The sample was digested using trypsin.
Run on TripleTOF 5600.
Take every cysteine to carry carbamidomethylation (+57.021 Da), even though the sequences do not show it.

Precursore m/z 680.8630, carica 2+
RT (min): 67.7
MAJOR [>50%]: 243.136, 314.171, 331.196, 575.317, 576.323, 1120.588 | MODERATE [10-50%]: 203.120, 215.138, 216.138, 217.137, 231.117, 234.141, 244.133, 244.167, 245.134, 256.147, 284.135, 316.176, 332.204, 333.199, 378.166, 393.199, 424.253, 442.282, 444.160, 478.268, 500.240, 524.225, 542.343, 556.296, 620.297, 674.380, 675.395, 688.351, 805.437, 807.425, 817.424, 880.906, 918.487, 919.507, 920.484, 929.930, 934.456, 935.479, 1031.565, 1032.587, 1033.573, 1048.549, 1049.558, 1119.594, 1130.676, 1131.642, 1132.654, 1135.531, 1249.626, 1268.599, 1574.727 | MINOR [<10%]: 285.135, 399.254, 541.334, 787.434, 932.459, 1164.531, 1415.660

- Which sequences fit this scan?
  IEALEMVPFPSK
ID confidence: 0.99
Alternative assignments: none in contention

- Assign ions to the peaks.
  215.138,a2
216.138,y2-H2O
234.141,y2
243.136,b2
314.171,b3
331.196,y3
478.268,y4
556.296,b5
575.317,y5
674.380,y6
805.437,y7
934.456,y8

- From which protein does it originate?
  Villin-1 (A0A8C7QA15), residues 26 to 37; it is shared, with other genes numbering 7.